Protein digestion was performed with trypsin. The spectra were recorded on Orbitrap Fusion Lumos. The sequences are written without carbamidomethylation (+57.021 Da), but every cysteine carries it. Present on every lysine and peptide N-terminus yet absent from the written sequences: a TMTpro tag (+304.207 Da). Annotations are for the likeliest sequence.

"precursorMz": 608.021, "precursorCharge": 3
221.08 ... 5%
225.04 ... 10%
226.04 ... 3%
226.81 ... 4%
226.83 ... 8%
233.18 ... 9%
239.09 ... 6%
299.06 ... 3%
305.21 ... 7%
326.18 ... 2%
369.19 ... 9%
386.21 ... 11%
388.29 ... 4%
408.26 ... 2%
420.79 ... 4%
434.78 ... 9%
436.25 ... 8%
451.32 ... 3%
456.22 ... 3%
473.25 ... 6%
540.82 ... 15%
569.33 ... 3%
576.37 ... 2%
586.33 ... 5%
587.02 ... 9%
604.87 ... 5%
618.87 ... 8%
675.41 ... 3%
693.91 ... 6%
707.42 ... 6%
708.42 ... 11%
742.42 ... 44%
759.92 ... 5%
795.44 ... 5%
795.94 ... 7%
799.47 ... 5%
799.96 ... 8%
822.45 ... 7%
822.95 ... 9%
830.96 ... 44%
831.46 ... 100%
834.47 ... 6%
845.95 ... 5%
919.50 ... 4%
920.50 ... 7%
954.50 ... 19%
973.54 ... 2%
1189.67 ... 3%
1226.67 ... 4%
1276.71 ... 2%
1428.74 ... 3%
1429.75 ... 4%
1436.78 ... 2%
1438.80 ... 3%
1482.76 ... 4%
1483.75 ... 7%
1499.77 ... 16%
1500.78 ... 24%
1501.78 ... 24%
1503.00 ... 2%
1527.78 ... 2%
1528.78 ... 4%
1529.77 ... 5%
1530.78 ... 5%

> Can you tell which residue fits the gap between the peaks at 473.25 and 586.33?
The interval measures 113.08 and matches leucine or isoleucine (L/I), residue mass 113.08.

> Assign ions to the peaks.
m/z 386.21: y4
m/z 473.25: y5
m/z 586.33: y6
m/z 742.42: y8
m/z 954.50: y10
m/z 693.91: y11(2+)
m/z 436.25: b1
m/z 434.78: b2(2+)
m/z 540.82: b4(2+)
m/z 569.33: b5(2+)
m/z 618.87: b6(2+)
m/z 675.41: b7(2+)
m/z 369.19: y4-17
m/z 456.22: y5-17
m/z 408.26: a1
m/z 305.21: whole tag

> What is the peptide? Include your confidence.
MKPDGVISPGGR
Confidence in the match: 0.99

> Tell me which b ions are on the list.
b1, b2, b4, b5, b6 and b7.

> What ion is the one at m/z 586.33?
The signal at m/z 586.33 is annotated y6: the last 6 residues (ISPGGR), charge 1+.

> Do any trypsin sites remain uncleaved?
The peptide contains none.